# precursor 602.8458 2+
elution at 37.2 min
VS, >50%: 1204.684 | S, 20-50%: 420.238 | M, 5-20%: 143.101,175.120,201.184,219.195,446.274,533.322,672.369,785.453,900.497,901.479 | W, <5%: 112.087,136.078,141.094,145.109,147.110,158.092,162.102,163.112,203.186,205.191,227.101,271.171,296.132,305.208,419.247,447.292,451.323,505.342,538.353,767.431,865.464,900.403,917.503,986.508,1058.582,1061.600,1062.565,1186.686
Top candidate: [iTRAQ8plex]-DLPESALR
Estimated confidence: confident, 99%
Explained intensity: 60%
Cleavages seen: 4 of 7
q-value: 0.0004
Order not fixed by the main ion series: P3-E4, S5-L7
Fragment ions: 175.12: y1, 446.27: y4, 672.37: y6, 785.45: y7, 420.24: b1, 533.32: b2, 158.09: y1-NH3, 1204.68: precursor, 112.09: immonium R-NH3

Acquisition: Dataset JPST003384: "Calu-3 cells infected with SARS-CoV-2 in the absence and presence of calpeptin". Sample from Homo sapiens. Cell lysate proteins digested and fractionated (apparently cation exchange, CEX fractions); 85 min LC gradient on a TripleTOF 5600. The sample: strain: Calu-3; material: cells. The proteins were cleaved with trypsin. MS/MS acquired on TripleTOF 5600.